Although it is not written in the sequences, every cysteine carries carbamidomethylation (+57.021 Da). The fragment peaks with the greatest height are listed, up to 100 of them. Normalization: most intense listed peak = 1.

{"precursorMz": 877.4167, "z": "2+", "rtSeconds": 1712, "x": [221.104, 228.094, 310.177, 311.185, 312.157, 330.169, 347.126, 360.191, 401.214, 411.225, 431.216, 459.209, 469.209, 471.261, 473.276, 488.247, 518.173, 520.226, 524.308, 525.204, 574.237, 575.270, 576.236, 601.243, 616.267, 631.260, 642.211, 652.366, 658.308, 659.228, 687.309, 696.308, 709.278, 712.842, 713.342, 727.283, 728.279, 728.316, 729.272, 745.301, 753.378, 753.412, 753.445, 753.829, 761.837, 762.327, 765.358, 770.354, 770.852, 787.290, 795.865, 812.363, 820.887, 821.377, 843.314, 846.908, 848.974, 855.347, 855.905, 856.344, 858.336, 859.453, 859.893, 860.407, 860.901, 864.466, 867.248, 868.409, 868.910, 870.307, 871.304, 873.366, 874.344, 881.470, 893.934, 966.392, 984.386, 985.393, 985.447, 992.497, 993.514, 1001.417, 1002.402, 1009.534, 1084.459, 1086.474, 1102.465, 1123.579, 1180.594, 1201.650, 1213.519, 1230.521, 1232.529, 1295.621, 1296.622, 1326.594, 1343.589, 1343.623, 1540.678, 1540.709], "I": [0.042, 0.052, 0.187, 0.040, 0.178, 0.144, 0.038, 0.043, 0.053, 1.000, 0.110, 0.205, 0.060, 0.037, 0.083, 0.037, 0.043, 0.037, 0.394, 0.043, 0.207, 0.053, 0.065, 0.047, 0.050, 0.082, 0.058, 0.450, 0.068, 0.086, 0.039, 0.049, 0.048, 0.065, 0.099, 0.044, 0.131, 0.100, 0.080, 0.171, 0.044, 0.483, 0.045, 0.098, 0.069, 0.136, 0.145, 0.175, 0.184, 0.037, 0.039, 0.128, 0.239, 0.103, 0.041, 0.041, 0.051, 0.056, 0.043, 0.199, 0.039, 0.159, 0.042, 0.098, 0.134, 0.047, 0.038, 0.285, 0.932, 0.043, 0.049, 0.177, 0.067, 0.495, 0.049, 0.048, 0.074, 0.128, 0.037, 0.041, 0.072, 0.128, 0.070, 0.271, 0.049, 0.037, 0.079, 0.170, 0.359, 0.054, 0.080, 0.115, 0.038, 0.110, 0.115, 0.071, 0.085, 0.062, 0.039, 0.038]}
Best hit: LTDEDGNQQTQITYK, very high, 99%
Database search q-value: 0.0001
Protein match: Eukaryotic translation initiation factor 4 gamma 2 (XAT740_LOCUS14880, A0A814J5U2)
Order taken from the database: Y14-K15
Assignments: 310.18: y2 | 312.16: b3-H2O | 330.17: b3 | 411.23: y3 | 431.22: a4 | 459.21: b4 | 471.26: int QTQI | 524.31: y4 | 574.24: b5 | 631.26: b6 | 652.37: y5 | 712.84: y12++ | 713.34: y12++ isotope | 727.28: b7-H2O | 728.28: b7-NH3 | 745.30: b7 | 753.41: y6 | 761.84: y13-NH3++ | 770.35: y13++ | 770.85: y13++ isotope | 812.36: y14-NH3++ | 820.89: y14++ | 855.35: b8-H2O | 856.34: b8-NH3 | 868.41: p-H2O++ | 868.91: p-NH3++ | 873.37: b8 | 881.47: y7 | 984.39: b9-NH3 | 992.50: y8-NH3 | 1001.42: b9 | 1009.53: y8 | 1084.46: b10-H2O | 1102.47: b10 | 1123.58: y9 | 1180.59: y10 | 1230.52: b11 | 1295.62: y11 | 1296.62: y11 isotope | 1326.59: b12-NH3 | 1343.62: b12

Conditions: The sample derives from Adineta vaga. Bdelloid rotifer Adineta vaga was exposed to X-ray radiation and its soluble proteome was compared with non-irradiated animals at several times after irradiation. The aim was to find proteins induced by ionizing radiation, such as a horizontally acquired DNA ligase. Conditions of this sample: material: whole animal soluble protein extract. Peptides were generated by digestion with trypsin. Data acquired on timsTOF Pro.